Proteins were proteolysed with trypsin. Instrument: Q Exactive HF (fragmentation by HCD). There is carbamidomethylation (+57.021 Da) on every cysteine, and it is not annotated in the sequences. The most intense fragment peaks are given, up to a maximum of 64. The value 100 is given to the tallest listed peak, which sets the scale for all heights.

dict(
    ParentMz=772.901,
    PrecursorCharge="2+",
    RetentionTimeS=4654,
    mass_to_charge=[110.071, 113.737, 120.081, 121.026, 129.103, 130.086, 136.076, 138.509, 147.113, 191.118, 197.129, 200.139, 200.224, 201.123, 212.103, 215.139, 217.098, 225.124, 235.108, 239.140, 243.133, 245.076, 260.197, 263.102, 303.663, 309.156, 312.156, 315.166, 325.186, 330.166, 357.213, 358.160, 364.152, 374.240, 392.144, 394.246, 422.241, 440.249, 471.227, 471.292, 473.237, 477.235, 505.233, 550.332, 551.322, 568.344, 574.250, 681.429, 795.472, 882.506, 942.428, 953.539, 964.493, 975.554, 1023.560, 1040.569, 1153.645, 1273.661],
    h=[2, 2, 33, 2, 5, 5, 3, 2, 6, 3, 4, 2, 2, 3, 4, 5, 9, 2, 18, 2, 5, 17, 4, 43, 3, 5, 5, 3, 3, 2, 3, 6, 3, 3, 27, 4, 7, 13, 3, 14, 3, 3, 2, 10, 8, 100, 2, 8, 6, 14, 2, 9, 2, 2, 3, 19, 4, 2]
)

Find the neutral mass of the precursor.
In daltons, 1543.787, from (m/z − 1.00728) × 2.

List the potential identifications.
1. FDELSASNLPPNLK (prob. 99%)

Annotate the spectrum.
F immonium (120.081), y1-H2O (129.103), y1-NH3 (130.086), y1 (147.113), int. LS (201.123), int. PN (212.103), int. EL-CO (215.139), int. EL-H2O (225.124), a2 (235.108), int. EL (243.133), int. DE (245.076), y2 (260.197), b2 (263.102), int. PPN (309.156), int. ELS-H2O (312.156), int. SNL (315.166), int. NLP (325.186), int. ELS (330.166), y3-NH3 (357.213), int. DEL (358.160), a3 (364.152), y3 (374.240), b3 (392.144), int. NLPP (422.241), y4 (471.292), a4 (477.235), b4 (505.233), y5-NH3 (551.322), y5 (568.344), b5-H2O (574.250), y6 (681.429), y7 (795.472), y8 (882.506), y9 (953.539), y10 (1040.569)

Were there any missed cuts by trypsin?
No missed cleavages.